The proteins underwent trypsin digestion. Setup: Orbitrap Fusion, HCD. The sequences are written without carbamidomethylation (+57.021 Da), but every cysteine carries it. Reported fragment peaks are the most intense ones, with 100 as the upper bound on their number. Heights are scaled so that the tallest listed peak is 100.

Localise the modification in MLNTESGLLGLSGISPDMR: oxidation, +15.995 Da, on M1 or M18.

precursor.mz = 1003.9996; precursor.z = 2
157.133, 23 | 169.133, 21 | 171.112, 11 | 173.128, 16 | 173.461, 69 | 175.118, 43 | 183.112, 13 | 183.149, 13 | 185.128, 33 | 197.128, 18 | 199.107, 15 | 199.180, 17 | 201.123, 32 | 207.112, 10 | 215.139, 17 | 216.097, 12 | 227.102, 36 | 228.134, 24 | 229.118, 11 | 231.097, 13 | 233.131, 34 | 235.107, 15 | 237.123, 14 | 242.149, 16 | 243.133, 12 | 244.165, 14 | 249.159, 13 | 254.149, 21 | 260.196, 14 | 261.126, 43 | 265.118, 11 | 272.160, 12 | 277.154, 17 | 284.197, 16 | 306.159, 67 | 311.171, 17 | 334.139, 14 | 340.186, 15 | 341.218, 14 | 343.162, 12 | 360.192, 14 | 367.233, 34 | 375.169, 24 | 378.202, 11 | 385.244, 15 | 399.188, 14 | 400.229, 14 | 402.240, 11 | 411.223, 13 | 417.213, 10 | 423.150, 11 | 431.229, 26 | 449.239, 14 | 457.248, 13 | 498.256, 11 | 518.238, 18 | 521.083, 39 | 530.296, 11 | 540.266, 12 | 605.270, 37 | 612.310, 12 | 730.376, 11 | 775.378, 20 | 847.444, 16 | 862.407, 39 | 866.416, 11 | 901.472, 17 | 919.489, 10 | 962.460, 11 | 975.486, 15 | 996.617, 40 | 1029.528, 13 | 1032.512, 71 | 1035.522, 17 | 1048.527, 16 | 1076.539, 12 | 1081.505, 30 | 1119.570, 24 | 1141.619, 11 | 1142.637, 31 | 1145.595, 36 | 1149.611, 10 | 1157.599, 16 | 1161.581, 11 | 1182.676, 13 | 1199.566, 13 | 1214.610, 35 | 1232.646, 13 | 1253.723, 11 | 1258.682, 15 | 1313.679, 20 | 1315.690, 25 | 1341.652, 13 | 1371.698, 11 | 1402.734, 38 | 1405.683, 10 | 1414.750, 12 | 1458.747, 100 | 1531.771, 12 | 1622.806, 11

The modification is assigned to M1: M[Oxidation]LNTESGLLGLSGISPDMR. b2 at 261.126, y2 at 306.159 and b10 at 1032.512 can be matched with the modification on M1, but not with it on M18.

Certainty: 0.99
Annotated peaks: 175.118 [y1] | 197.128 [b2-CH4SO] | 233.131 [a2] | 261.126 [b2] | 284.197 [internal-GLL] | 306.159 [y2] | 311.171 [b3-CH4SO] | 341.218 [internal-GLLG] | 375.169 [b3] | 518.238 [y4] | 605.270 [b5] | 775.378 [y7] | 862.407 [b8] | 975.486 [b9] | 1032.512 [b10] | 1145.595 [b11] | 1214.610 [b12-H2O] | 1258.682 [y12] | 1315.690 [y13] | 1402.734 [b14] | 1531.771 [y15]